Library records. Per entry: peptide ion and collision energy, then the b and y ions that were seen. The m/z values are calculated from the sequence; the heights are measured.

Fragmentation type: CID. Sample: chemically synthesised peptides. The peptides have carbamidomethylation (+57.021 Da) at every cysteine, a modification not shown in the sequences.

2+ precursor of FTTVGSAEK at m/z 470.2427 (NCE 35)
147.113	2	y1
249.123	34	b2
276.155	1	y2
295.661	1	y6^2
346.185	5	y7^2
347.193	2	y3
350.171	2	b3
396.709	2	y8^2
434.225	6	y4
449.239	9	b4
491.246	38	y5
506.261	1	b5
590.314	19	y6
691.362	100	y7
792.410	7	y8
793.373	4	b8

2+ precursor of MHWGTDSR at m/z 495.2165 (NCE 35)
175.119	11	y1
256.607	2	b4^2
262.151	55	y2
269.107	56	b2
361.167	8	y6^2
364.645	3	b6^2
377.178	4	y3
408.161	21	b7^2
429.696	32	y7^2
455.186	33	b3
478.226	50	y4
512.207	3	b4
535.247	37	y5
613.255	78	b5
721.326	100	y6
728.282	50	b6
815.314	6	b7
858.385	5	y7

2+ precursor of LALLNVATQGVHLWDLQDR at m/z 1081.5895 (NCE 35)
411.297	3	b4
418.204	9	y3
525.340	5	b5
531.289	100	y4
591.307	1	y9^2
609.354	5	b12^2
619.817	1	y10^2
624.408	13	b6
646.315	44	y5
665.896	6	b13^2
683.847	4	y11^2
695.445	8	b7
734.371	4	y12^2
758.935	1	b14^2
769.889	3	y13^2
796.493	6	b8
816.449	4	b15^2
819.423	10	y14^2
832.395	78	y6
872.991	3	b16^2
876.445	24	y15^2
924.551	18	b9
932.987	9	y16^2
937.020	3	b17^2
945.479	60	y7
981.573	18	b10
989.529	28	y17^2
994.534	3	b18^2
1025.047	5	y18^2
1181.606	18	y9
1217.700	32	b12
1238.628	73	y10
1330.784	29	b13
1366.686	23	y11
1467.734	37	y12
1516.863	13	b14
1538.771	44	y13
1631.890	18	b15
1637.839	8	y14
1744.974	3	b16
1751.882	5	y15
1988.060	3	b18

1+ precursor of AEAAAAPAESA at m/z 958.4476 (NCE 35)
377.167	1	y4
414.198	4	b5
474.219	73	y5
485.235	11	b6
545.257	81	y6
582.288	5	b7
616.294	19	y7
653.325	9	b8
687.331	9	y8
758.368	10	y9
782.368	36	b9
869.400	100	b10
887.411	3	y10